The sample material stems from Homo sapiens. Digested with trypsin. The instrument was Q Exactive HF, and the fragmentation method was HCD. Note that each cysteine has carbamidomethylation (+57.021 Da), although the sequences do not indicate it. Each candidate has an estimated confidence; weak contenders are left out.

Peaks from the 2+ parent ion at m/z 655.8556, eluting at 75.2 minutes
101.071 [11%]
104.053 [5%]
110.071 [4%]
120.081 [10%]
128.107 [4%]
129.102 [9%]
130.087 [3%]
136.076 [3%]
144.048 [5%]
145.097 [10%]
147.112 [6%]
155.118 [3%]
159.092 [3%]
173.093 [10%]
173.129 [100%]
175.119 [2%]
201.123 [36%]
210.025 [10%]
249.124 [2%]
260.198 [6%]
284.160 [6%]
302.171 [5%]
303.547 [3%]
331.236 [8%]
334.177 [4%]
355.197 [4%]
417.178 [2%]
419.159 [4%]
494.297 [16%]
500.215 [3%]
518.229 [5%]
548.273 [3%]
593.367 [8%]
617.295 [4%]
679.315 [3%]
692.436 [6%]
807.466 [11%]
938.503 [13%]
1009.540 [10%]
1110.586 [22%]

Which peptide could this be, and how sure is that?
{"TVTAMDVVYALK": "99%"}

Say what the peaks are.
147.112 y1
260.198 y2
331.236 y3
494.297 y4
593.367 y5
692.436 y6
807.466 y7
938.503 y8
1009.540 y9
1110.586 y10
201.123 b2
302.171 b3
129.102 y1-H2O
130.087 y1-NH3
284.160 b3-H2O
355.197 b4-H2O
173.129 a2
145.097 int(TA-CO)
173.093 int(TA)
334.177 int(VYA)
417.178 int(AMDV)
419.159 int(TAMD)
104.053 M immonium
136.076 Y immonium

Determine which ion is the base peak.
m/z 173.129: a2, the first 2 residues (TV), charge 1+, minus CO.

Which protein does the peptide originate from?
Histone H4 (H4C1, P62805), residues 81 to 92.